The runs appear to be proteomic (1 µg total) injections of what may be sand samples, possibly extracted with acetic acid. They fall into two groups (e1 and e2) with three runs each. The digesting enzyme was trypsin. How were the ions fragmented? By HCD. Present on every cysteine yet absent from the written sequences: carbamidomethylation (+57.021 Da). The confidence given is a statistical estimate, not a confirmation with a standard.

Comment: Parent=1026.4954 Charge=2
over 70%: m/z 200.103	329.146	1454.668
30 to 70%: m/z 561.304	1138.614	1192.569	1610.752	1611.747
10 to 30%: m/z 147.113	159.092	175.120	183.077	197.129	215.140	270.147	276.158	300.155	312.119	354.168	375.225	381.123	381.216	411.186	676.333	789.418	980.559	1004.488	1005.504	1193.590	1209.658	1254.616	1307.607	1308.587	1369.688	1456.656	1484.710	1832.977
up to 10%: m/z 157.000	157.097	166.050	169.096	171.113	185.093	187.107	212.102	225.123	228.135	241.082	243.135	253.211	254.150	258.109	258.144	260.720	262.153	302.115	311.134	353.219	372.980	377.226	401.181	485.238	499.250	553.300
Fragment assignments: y(1) = 147.113; internal GV = 157.097; Imm-W = 159.092; internal IG = 171.113; b(2)-NH3 = 183.077; internal TL-H2O = 197.129; b(2) = 200.103; internal TL = 215.140; internal EI-H2O = 225.123; internal EI = 243.135; internal QE = 258.109; y(2)-H2O = 258.144; y(2) = 276.158; internal EIG = 300.155; internal DW = 302.115; b(3)-H2O = 311.134; b(3)-NH3 = 312.119; b(3) = 329.146; y(3) = 375.225; internal DWV = 401.181; b(5) = 499.250; y(4) = 561.304; y(5) = 676.333; y(6) = 789.418; y(10) = 1192.569; y(11) = 1307.607; y(12) = 1454.668; y(14) = 1610.752; y(14) iso1 = 1611.747
Suggested sequence: AQEIGVFDGMNTLDWVEK (secure, 99%)
Chemical formula: C91H138N22O30S
Calculated monoisotopic mass: 2050.9670 Da
Matched intensity: 64%
Bonds covered: 13 of 17
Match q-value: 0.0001
Order taken from the database: A1-Q2, G9-T12
Likely co-fragmented peptide: YGCWDCAGTPTFLFISR, charge 2, m/z 1025.96; its peaks: y(1) = 175.120; y(2) = 262.153; b(3) = 381.123; y(8) = 980.559; y(11) = 1209.658; y(12) = 1369.688